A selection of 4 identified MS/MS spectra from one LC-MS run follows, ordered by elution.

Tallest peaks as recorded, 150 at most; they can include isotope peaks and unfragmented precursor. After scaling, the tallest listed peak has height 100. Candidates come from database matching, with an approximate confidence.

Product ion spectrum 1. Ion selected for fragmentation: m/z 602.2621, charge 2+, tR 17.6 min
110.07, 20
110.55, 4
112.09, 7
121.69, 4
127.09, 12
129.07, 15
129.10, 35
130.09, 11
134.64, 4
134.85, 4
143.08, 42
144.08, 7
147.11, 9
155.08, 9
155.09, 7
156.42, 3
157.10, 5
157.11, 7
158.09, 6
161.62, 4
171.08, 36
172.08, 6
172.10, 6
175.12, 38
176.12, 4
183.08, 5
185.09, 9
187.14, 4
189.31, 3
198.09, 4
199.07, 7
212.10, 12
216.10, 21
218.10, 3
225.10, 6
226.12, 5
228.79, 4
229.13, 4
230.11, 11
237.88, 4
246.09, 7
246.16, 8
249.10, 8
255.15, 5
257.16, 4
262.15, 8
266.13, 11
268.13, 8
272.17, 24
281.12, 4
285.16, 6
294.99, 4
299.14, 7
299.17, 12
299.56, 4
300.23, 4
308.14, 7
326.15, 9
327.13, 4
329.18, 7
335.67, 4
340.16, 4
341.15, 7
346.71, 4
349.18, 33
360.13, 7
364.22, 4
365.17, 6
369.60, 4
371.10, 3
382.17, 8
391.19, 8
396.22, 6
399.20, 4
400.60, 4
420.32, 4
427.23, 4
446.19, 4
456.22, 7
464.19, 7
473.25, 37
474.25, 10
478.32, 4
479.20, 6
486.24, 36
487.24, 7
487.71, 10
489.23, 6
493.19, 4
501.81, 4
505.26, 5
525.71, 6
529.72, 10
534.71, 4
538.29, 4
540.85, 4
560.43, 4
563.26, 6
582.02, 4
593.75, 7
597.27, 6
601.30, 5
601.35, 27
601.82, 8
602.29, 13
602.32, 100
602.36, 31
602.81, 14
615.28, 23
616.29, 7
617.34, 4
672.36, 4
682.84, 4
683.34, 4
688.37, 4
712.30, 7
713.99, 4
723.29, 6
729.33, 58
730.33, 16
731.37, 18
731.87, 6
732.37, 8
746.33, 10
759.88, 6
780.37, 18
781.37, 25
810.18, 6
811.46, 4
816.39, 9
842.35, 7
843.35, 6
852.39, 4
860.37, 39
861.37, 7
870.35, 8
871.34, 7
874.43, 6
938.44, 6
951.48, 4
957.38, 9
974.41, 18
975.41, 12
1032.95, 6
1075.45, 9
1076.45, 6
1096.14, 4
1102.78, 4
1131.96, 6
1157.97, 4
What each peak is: 175.12 y1 +R, 262.15 y2 +S, 349.18 y3 +S, 486.24 y4 +H, 615.28 y5 +E, 729.33 y6 +N, 365.17 y6^2, 860.37 y7 +M, 974.41 y8 +N, 487.71 y8^2, 1075.45 y9 +T, 129.07 b2 +GA, 230.11 b3 +T, 157.11 y1-18, 158.09 y1-17, 597.27 y5-18, 299.14 y5-18^2, 712.30 y6-17, 842.35 y7-18, 957.38 y8-17, 479.20 y8-17^2, 529.72 y9-17^2, 212.10 b3-18, 326.15 b4-18, 327.13 b4-17, 593.75 prec-17^2, 360.13 internal NMN, 110.07 Imm-H, 112.09 Imm-R-17, 176.12 y1 13C, 487.24 y4 13C, 616.29 y5 13C, 730.33 y6 13C, 843.35 y7-18 13C, 861.37 y7 13C, 975.41 y8 13C, 1076.45 y9 13C
Best match: GATNMNEHSSR
Confidence: secure
Calculated monoisotopic mass: 1202.5098 Da
Share of listed intensity explained: 33%
Bond coverage: 9 of 10
Neutral mass: 1202.510 Da

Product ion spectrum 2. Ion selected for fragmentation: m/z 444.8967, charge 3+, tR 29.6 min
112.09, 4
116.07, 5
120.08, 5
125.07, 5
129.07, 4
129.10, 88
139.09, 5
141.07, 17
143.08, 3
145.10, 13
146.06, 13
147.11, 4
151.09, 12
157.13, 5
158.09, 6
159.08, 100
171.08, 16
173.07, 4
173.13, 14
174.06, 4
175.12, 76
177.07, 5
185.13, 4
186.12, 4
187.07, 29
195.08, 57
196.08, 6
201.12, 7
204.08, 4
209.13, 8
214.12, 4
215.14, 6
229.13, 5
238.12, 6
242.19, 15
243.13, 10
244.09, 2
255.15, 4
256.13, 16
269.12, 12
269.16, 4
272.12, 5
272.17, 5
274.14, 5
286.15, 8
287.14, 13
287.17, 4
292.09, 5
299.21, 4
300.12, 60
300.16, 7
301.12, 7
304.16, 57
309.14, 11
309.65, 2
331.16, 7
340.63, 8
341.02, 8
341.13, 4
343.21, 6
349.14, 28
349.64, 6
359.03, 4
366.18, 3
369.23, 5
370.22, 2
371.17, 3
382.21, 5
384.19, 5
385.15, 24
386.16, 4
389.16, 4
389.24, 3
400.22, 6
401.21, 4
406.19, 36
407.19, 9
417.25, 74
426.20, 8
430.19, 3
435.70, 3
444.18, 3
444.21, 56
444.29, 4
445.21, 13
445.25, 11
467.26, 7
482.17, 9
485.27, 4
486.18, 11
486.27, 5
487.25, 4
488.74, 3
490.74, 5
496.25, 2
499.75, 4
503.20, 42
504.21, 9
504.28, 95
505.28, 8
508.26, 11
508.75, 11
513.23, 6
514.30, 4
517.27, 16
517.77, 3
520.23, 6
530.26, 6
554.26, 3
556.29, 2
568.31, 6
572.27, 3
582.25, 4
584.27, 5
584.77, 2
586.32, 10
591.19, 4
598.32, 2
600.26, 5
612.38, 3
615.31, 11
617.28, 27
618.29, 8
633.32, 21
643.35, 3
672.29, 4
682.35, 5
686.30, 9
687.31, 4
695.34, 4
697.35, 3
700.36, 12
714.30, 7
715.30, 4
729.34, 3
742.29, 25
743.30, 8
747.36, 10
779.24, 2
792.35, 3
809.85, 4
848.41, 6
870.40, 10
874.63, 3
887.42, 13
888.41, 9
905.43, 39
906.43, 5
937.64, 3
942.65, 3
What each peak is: 175.12 y1 +R, 304.16 y2 +E, 417.25 y3 +L, 209.13 y3^2, 504.28 y4 +S, 633.32 y5 +E, 747.36 y6 +N, 848.41 y7 +T, 905.43 y8 +G, 517.27 y9^2 +K, 187.07 b2 +DA, 300.16 b3 +L, 485.27 b5 +KG, 586.32 b6 +T, 700.36 b7 +N, 158.09 y1-17, 286.15 y2-18, 287.14 y2-17, 400.22 y3-17, 486.27 y4-18, 487.25 y4-17, 615.31 y5-18, 887.42 y8-18, 888.41 y8-17, 508.26 y9-18^2, 508.75 y9-17^2, 467.26 b5-18, 568.31 b6-18, 682.35 b7-18, 159.08 a2, 157.13 internal AL-28, 173.13 internal SL-28, 185.13 internal AL, 186.12 internal KG, 201.12 internal SL, 215.14 internal LE-28, 242.19 internal LK, 243.13 internal LE, 244.09 internal NE, 269.16 internal KGT-18, 287.17 internal KGT, 299.21 internal LKG, 401.21 internal KGTN, 444.21 internal NESL, 112.09 Imm-R-17, 445.21 internal NESL 13C, 505.28 y4 13C, 517.77 y9^2 13C, 906.43 y8 13C
Best match: DALKGTNESLER
Confidence: secure
Calculated monoisotopic mass: 1331.6681 Da
Share of listed intensity explained: 49%
Bond coverage: 10 of 11
Source protein: Vimentin (VIM, P08670)
Neutral mass: 1331.668 Da

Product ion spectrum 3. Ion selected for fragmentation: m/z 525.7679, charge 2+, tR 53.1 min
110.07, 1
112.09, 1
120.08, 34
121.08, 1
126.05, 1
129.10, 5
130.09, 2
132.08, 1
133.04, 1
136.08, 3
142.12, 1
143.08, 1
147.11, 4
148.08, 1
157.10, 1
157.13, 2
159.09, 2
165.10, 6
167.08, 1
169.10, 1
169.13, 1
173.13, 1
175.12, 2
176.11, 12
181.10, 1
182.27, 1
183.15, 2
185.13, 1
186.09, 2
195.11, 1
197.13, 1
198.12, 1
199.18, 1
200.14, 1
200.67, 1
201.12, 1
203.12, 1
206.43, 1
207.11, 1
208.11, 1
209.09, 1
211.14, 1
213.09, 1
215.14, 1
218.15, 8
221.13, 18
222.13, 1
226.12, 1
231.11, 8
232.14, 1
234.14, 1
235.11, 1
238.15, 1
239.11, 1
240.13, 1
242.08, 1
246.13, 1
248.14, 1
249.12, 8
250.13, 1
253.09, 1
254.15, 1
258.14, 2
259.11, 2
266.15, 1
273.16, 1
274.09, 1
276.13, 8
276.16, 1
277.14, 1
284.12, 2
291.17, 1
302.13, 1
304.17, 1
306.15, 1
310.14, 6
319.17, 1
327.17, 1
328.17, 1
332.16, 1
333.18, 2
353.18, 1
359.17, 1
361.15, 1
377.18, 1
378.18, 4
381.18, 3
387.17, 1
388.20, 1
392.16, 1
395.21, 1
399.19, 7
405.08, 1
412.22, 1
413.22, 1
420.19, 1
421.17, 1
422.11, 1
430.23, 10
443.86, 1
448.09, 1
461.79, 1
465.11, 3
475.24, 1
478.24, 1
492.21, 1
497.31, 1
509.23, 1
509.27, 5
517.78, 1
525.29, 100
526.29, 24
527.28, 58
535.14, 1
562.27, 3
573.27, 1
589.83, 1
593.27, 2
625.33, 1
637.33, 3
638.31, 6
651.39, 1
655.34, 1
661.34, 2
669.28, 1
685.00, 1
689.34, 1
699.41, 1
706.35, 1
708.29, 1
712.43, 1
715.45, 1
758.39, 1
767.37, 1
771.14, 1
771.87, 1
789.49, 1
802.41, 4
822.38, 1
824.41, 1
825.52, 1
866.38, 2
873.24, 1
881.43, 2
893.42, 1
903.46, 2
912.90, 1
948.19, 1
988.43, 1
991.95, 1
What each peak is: 147.11 y1 +K, 218.15 y2 +A, 333.18 y3 +D, 430.23 y4 +P, 655.34 y6 +QP, 802.41 y7 +F, 903.46 y8 +T, 249.12 b2 +FT, 129.10 y1-18, 130.09 y1-17, 200.14 y2-18, 201.12 y2-17, 412.22 y4-18, 509.27 y5-18, 637.33 y6-18, 638.31 y6-17, 319.17 y6-18^2, 231.11 b2-18, 378.18 b3-18, 221.13 a2, 195.11 internal PP, 198.12 internal QP-28, 213.09 internal PD, 226.12 internal QP, 248.14 internal FQ-28, 276.13 internal FQ, 284.12 internal PDA, 310.14 internal PPD, 359.17 internal TFQ-18, 377.18 internal TFQ, 381.18 internal PPDA, 120.08 Imm-F, 121.08 Imm-F 13C, 222.13 a2 13C, 250.13 b2 13C, 277.14 internal FQ 13C
Best match: FTFQPPDAK
Confidence: secure
Calculated monoisotopic mass: 1049.5182 Da
Share of listed intensity explained: 35%
Bond coverage: 7 of 8
Source protein: Synaptopodin-2 (SYNPO2, Q9UMS6)
Neutral mass: 1049.521 Da

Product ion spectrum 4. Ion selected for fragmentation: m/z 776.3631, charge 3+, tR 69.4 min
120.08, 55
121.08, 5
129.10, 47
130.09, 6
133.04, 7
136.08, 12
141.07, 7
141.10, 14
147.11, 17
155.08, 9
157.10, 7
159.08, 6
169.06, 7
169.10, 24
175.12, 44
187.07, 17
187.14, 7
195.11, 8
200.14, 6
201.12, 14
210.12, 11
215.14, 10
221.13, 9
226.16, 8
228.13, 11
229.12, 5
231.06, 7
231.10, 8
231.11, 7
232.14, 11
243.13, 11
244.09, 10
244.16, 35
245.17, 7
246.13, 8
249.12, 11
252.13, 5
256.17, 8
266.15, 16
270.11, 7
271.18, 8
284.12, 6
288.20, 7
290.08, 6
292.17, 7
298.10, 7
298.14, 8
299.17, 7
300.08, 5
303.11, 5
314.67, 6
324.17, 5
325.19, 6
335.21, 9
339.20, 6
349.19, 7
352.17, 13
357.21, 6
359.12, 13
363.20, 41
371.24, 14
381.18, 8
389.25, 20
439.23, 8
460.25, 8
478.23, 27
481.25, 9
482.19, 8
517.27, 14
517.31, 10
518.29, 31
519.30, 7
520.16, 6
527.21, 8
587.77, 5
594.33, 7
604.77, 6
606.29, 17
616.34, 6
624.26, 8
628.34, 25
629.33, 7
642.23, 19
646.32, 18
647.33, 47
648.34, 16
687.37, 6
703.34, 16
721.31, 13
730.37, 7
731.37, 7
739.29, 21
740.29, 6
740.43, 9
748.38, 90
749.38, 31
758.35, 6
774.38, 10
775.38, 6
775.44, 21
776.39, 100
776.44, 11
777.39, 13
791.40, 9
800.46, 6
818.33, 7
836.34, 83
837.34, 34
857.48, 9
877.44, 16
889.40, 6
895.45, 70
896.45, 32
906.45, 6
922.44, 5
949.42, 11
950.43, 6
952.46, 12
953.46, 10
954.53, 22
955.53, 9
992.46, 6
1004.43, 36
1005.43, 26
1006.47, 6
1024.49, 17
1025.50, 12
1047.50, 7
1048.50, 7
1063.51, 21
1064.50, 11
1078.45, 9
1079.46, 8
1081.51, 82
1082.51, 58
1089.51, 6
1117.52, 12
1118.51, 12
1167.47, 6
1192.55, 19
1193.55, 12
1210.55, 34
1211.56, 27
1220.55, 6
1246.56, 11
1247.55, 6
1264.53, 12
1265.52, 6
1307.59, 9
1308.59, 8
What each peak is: 175.12 y1 +R, 288.20 y2 +I, 389.25 y3 +T, 518.29 y4 +E, 647.33 y5 +E, 748.38 y6 +T, 895.45 y7 +F, 1024.49 y8 +E, 1081.51 y9 +G, 1210.55 y10 +E, 169.10 b2 +PA, 266.15 b3 +P, 363.20 b4 +P, 460.25 b5 +P, 517.27 b6 +G, 646.32 b7 +E, 703.34 b8 +G, 774.38 b9 +A, 889.40 b10 +D, 1004.43 b11 +D, 1117.52 b12 +L, 1246.56 b13 +E, 271.18 y2-17, 371.24 y3-18, 730.37 y6-18, 877.44 y7-18, 439.23 y7-18^2, 1006.47 y8-18, 1063.51 y9-18, 1192.55 y10-18, 141.10 a2, 335.21 a4, 1089.51 a12, 155.08 internal PG, 159.08 internal GE-28, 169.06 internal GE-18, 187.07 internal GE, 187.14 internal TI-28, 195.11 internal PP, 201.12 internal DL-28, 215.14 internal TI, 221.13 internal FT-28, 229.12 internal DL, 231.06 internal DD, 231.10 internal TE, 231.11 internal FT-18, 243.13 internal LE, 244.09 internal GEG, 249.12 internal FT, 252.13 internal PPG, 284.12 internal PGE, 292.17 internal PPP, 349.19 internal PPPG, 359.12 internal GADD, 381.18 internal PPGE, 478.23 internal PPPGE, 527.21 internal PGEGAD, 120.08 Imm-F, 121.08 Imm-F 13C, 519.30 y4 13C, 648.34 y5 13C, 731.37 y6-18 13C, 749.38 y6 13C, 775.38 b9 13C, 896.45 y7 13C, 1005.43 b11 13C, 1025.50 y8 13C, 1064.50 y9-18 13C, 1082.51 y9 13C, 1118.51 b12 13C, 1193.55 y10-18 13C, 1211.56 y10 13C
Best match: PAPPPGEGADDLEGEFTEETIR
Confidence: secure
Calculated monoisotopic mass: 2326.0601 Da
Share of listed intensity explained: 58%
Bond coverage: 20 of 21
Source protein: Collagen alpha-1(V) chain (COL5A1, P20908)
Neutral mass: 2326.067 Da

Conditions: Sample: Homo sapiens. Recorded for this sample: clinical group: histologically normal; time: adult; material: gallbladder; extract: basic reversed-phase peptide fractionation; method: basic reversed-phase fractionation, LTQ Orbitrap Elite; fraction: 14. The method of fragmentation was HCD.